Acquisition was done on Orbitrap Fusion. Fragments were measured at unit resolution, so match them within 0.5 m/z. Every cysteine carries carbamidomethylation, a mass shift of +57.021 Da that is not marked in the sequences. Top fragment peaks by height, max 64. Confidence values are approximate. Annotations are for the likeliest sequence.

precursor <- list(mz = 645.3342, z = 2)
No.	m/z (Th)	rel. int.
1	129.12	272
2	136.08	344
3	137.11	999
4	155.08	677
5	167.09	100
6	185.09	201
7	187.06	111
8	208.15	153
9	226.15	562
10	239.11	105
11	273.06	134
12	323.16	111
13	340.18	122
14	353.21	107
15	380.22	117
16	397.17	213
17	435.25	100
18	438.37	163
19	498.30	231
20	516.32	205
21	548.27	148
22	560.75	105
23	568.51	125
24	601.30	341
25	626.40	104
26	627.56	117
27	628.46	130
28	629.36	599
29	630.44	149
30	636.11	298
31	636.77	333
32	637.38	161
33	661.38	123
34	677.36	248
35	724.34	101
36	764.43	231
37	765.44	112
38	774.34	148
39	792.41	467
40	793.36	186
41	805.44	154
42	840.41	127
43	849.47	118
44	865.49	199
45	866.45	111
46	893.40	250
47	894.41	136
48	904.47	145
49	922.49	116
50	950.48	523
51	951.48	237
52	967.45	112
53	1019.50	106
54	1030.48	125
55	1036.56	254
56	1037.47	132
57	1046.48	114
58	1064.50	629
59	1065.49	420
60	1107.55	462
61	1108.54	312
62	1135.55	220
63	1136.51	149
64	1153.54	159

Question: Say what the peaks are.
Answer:
* 155.08 = y1 +K(+8)
* 226.15 = y2 +A
* 340.18 = y3 +N
* 397.17 = y4 +G
* 498.30 = y5 +T
* 661.38 = y6 +Y
* 353.21 = b3 +R(+10)GE
* 516.32 = b4 +Y
* 629.36 = b5 +I
* 792.41 = b6 +Y
* 893.40 = b7 +T
* 950.48 = b8 +G
* 1064.50 = b9 +N
* 1135.55 = b10 +A
* 137.11 = y1-H2O
* 208.15 = y2-H2O
* 323.16 = y3-NH3
* 380.22 = y4-NH3
* 1046.48 = b9-H2O
* 764.43 = a6
* 865.49 = a7
* 922.49 = a8
* 1036.56 = a9
* 774.34 = y7 or b6-H2O
* 636.77 = precursor-H2O++
* 136.08 = imm Y
* 630.44 = b5 M+1
* 793.36 = b6 M+1
* 894.41 = b7 M+1
* 951.48 = b8 M+1
* 1065.49 = b9 M+1
* 1136.51 = b10 M+1

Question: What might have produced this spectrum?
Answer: R(+10)GEYIYTGNAK(+8)
P(correct): 0.99